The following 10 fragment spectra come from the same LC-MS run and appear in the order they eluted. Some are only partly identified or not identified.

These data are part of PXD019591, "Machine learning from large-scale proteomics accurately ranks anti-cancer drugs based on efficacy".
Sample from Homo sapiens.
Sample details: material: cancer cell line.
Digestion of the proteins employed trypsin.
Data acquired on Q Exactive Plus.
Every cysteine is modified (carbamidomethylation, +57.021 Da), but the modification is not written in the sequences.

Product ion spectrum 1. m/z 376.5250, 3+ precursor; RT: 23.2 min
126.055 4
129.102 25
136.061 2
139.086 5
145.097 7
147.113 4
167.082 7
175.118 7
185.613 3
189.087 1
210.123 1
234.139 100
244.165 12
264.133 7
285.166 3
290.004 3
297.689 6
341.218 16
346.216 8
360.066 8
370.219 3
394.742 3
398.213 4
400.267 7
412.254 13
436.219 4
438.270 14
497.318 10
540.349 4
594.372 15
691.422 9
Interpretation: TAS[+79.9663]PPPPPKR 0.85; else T[+79.9663]ASPPPPPKR 0.15
The doubt is over which residue is modified.
Theoretical neutral mass: 1126.5536 Da; Backbone bonds with an ion: 6 of 9; Protein: Serine/arginine repetitive matrix protein 1 (SRRM1, Q8IYB3); Measured neutral mass: 1126.553 Da
Fragment ions for the leading candidate:
ion	m/z
a2+	145.097
y1+	175.118
y5++	297.689
y6++	346.216
y7++	394.742
y3+	400.267
b5-H3PO4+	436.219
y4+	497.318
y5+	594.372
y6+	691.422

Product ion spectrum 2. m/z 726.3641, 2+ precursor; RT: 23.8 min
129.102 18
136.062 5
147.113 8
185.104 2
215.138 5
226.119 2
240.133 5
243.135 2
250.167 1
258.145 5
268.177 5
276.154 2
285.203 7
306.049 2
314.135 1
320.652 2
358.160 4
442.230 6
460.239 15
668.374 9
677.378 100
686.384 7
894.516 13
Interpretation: KRPASLS[+79.9663]TAPSEK 0.35; else KRPAS[+79.9663]LSTAPSEK 0.35; else KRPASLST[+79.9663]APSEK 0.15
The doubt is over which residue is modified.
Protein: Centrosomal protein of 131 kDa (CEP131, Q9UPN4); Measured neutral mass: 1450.714 Da
Fragment ions for the leading candidate:
ion	m/z
y1-H2O+	129.102
y1+	147.113
y2-H2O+	258.145
b2-NH3+	268.177
y2+	276.154
b2+	285.203
int PSE	314.135
y4-H2O+	442.230
y4+	460.239
parent-H3PO4++	677.378
b9-H3PO4+	894.516

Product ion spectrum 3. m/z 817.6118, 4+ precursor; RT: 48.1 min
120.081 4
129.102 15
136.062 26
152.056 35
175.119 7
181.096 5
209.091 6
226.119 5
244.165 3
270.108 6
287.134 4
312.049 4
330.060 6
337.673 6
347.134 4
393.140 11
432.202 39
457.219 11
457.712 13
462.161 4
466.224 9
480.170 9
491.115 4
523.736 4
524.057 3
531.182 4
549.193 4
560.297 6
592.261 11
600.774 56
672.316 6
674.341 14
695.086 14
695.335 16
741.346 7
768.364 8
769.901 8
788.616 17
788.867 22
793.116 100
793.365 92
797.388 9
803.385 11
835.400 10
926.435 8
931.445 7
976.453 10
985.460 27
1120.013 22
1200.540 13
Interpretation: [-17.0265]-QPS[+79.9663]DSSVDKFVLRDEATEPGDQENKPCR 0.75; else [-17.0265]-QPSDS[+79.9663]SVDKFVLRDEATEPGDQENKPCR 0.05
The doubt is over which residue is modified.
Protein: Huntingtin (HTT, P42858); Measured neutral mass: 3266.418 Da
Fragment ions for the leading candidate:
ion	m/z
imm(F)	120.081
y1+	175.119
a2+	181.096
b2+	209.091
int PGD	270.108
y5++	337.673
b4-H3PO4+	393.140
y3+	432.202
y7-H2O++	457.219
y7-NH3++	457.712
y7++	466.224
b5-H3PO4+	480.170
b4+	491.115
y8++	523.736
y4+	560.297
y10-NH3++	592.261
y10++	600.774
y17+++	672.316
y5+	674.341
parent-H3PO4++++	793.116
parent-H3PO4++++ isotope	793.365
y6+	803.385
y21+++	835.400
y24+++	926.435
y7+	931.445
b18-H3PO4++	985.460
b21-H3PO4++	1120.013
y10+	1200.540

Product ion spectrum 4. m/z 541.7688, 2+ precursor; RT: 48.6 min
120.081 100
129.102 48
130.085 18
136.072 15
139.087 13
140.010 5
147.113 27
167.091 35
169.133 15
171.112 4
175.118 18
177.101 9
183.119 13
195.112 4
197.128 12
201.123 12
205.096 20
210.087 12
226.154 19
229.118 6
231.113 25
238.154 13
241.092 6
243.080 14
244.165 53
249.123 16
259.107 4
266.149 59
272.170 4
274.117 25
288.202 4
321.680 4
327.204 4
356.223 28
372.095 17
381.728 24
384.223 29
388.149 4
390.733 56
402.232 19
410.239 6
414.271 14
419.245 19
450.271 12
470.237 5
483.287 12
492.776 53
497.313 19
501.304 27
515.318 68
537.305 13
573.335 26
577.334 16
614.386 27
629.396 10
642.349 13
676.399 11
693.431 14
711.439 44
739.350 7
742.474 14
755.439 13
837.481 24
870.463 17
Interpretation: FGS[+79.9663]PVLGTPK 0.99
Theoretical neutral mass: 1081.5209 Da; Backbone bonds with an ion: 7 of 9; Protein: Zinc finger protein 521 (ZNF521, Q96K83); Measured neutral mass: 1081.523 Da
Fragment ions:
ion	m/z
imm(F)	120.081
y1-H2O+	129.102
y1-NH3+	130.085
y1+	147.113
int PV-CO	169.133
int LG	171.112
a2+	177.101
int PV	197.128
b2+	205.096
y2-H2O+	226.154
y2+	244.165
b3-H3PO4+	274.117
y3-H2O+	327.204
y7++	356.223
b3+	372.095
y4-H2O+	384.223
y8-H3PO4++	390.733
y4+	402.232
y9-H3PO4++	419.245
b5-H3PO4+	470.237
parent-H3PO4++	492.776
y5+	515.318
y6+	614.386
y7-H2O+	693.431
y7+	711.439
y9-H3PO4+	837.481

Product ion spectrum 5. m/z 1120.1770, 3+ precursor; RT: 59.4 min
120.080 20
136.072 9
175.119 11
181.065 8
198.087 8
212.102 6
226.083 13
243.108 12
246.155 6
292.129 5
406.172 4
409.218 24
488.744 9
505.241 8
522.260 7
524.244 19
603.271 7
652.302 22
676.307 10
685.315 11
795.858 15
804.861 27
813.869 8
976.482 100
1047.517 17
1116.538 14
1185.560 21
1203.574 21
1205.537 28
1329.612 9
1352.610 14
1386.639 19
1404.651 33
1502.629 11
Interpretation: QNPTVGSHCAGLFSTSVLGGSSS[+79.9663]APNLQDYAR 0.70; else QNPTVGSHCAGLFSTSVLGGSS[+79.9663]SAPNLQDYAR 0.15
The doubt is over which residue is modified.
Protein: Inositol hexakisphosphate and diphosphoinositol-pentakisphosphate kinase 2 (PPIP5K2, O43314); Measured neutral mass: 3357.509 Da
Fragment ions for the leading candidate:
ion	m/z
imm(F)	120.080
y1+	175.119
int NP	212.102
b2-NH3+	226.083
b2+	243.108
y2+	246.155
y3+	409.218
y8++	488.744
b5-H2O+	522.260
y4+	524.244
b12-NH3++	603.271
y5+	652.302
b13-H2O++	676.307
b13++	685.315
b16-H2O++	813.869
y8+	976.482
y9+	1047.517
y10-H3PO4+	1116.538
y11-H3PO4+	1203.574
b12-NH3+	1205.537
b13-NH3+	1352.610
y14-H3PO4+	1404.651
y14+	1502.629

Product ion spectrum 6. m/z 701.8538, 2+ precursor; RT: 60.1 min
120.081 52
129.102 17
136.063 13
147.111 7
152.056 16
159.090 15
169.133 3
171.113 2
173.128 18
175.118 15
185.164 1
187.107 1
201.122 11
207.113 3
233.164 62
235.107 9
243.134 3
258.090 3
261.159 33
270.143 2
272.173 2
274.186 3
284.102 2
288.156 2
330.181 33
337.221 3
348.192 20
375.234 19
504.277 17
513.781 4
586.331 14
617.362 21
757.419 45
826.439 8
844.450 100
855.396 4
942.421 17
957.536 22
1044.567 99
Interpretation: IFSLSGT[+79.9663]LETVR 0.99
Theoretical neutral mass: 1401.6905 Da; Backbone bonds with an ion: 9 of 11; Protein: Polymerase delta-interacting protein 2 (POLDIP2, Q9Y2S7); Measured neutral mass: 1401.693 Da
Fragment ions:
ion	m/z
imm(F)	120.081
int SL-CO	173.128
y1+	175.118
int SL	201.122
int FS-CO	207.113
a2+	233.164
int FS	235.107
int LE	243.134
b2+	261.159
int SLS-H2O	270.143
y2+	274.186
int SLS	288.156
b3-H2O+	330.181
b3+	348.192
y3+	375.234
y4+	504.277
y5+	617.362
y7-H3PO4+	757.419
y8-H3PO4+	844.450
y7+	855.396
y8+	942.421
y9-H3PO4+	957.536
y10-H3PO4+	1044.567

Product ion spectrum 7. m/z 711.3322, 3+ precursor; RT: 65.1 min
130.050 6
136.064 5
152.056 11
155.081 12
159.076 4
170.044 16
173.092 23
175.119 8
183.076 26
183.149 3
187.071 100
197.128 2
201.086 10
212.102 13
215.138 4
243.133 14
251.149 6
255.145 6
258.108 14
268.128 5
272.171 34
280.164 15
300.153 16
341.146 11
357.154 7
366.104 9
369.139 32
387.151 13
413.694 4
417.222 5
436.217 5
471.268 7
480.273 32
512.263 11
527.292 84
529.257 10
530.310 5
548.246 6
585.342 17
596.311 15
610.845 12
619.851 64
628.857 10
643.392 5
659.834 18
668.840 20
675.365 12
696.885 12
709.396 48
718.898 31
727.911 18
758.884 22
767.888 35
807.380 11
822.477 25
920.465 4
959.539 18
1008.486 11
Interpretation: EAGELPTS[+79.9663]PLHLLS[+79.9663]PGTPR 0.90; else EAGELPT[+79.9663]SPLHLLS[+79.9663]PGTPR 0.10
The doubt is over which residue is modified.
Theoretical neutral mass: 2130.9752 Da; Backbone bonds with an ion: 9 of 18; Protein: Lethal(3)malignant brain tumor-like protein 2 (L3MBTL2, Q969R5); Measured neutral mass: 2130.975 Da
Fragment ions for the leading candidate:
ion	m/z
int PG	155.081
int GT	159.076
a2+	173.092
y1+	175.119
b2-H2O+	183.076
int GE	187.071
b2+	201.086
int EL-CO	215.138
int EL	243.133
int LH	251.149
y2-NH3+	255.145
b3+	258.108
y2+	272.171
int GEL	300.153
int PTS[+79.9663]	366.104
b4-H2O+	369.139
b4+	387.151
y9-H3PO4++	480.273
y5+	527.292
y9++	529.257
y11-H3PO4++	585.342
y6-H3PO4+	596.311
y12-H3PO4++	668.840
y7-H3PO4+	709.396
y14-H3PO4++	767.888
y7+	807.380
y8-H3PO4+	822.477
y8+	920.465
y9-H3PO4+	959.539

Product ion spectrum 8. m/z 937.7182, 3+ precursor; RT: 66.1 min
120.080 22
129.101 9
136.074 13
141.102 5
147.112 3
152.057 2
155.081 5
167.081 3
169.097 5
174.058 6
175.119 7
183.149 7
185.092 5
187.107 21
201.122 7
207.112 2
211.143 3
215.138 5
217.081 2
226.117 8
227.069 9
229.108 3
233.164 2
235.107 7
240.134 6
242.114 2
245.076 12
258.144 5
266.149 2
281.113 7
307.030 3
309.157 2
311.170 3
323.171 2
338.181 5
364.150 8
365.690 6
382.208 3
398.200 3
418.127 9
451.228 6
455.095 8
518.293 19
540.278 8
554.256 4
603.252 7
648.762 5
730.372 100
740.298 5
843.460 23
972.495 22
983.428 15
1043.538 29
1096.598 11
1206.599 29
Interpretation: SHLSES[+79.9663]CSIES[+79.9663]DIYAEIPDETLR 0.40; else SHLSESCS[+79.9663]IES[+79.9663]DIYAEIPDETLR 0.40
The doubt is over which residue is modified.
Measured neutral mass: 2810.133 Da
Fragment ions for the leading candidate:
ion	m/z
imm(Y)	136.074
y1+	175.119
int IP-CO	183.149
int LS	201.122
int YA-CO	207.112
int IP	211.143
int TL	215.138
int SE	217.081
int YA	235.107
int DE	245.076
b3+	338.181
int YAE	364.150
y6++	365.690
y4+	518.293
b5+	554.256
y6+	730.372
y7+	843.460
y8+	972.495
b9-H3PO4+	983.428
y9+	1043.538
y10+	1206.599

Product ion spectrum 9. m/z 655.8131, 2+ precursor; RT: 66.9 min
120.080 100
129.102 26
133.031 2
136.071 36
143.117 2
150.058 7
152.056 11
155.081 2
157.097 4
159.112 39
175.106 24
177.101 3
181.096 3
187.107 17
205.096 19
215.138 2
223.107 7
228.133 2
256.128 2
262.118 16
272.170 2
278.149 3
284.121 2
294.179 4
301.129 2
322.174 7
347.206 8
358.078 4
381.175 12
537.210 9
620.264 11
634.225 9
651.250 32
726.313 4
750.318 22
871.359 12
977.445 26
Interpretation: SVFGGLVNY[+79.9663]FK 0.99
Theoretical neutral mass: 1309.6108 Da; Backbone bonds with an ion: 6 of 10; Protein: Synaptosomal-associated protein 29 (SNAP29, O95721); Measured neutral mass: 1309.612 Da
Fragment ions:
ion	m/z
imm(F)	120.080
y1-H2O+	129.102
a2+	159.112
int FG-CO	177.101
b2+	187.107
int FG	205.096
int GGL	228.133
int FGG	262.118
y2+	294.179
int NY[+79.9663]	358.078
y3+	537.210
y4-NH3+	634.225
y4+	651.250
y5+	750.318
y8+	977.445

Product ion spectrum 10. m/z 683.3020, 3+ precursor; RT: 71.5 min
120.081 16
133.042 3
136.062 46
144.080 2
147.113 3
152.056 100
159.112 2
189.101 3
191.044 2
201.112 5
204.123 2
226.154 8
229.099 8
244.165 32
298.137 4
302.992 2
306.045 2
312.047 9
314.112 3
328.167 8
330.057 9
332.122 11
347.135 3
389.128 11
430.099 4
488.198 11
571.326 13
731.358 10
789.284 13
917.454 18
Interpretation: S[+79.9663]FDMGGETLLSVCPMVPK 0.90
Theoretical neutral mass: 2046.8866 Da; Backbone bonds with an ion: 6 of 17; Protein: Potassium voltage-gated channel subfamily KQT member 5 (KCNQ5, Q9NR82); Measured neutral mass: 2046.884 Da
Fragment ions:
ion	m/z
imm(F)	120.081
imm(C(cam))	133.042
y1+	147.113
y2-H2O+	226.154
y2+	244.165
int PMV	328.167
b3-H3PO4+	332.122
int SVC	347.135
int CPM	389.128
b3+	430.099
int VCPM	488.198
y5+	571.326
y6+	731.358
y8+	917.454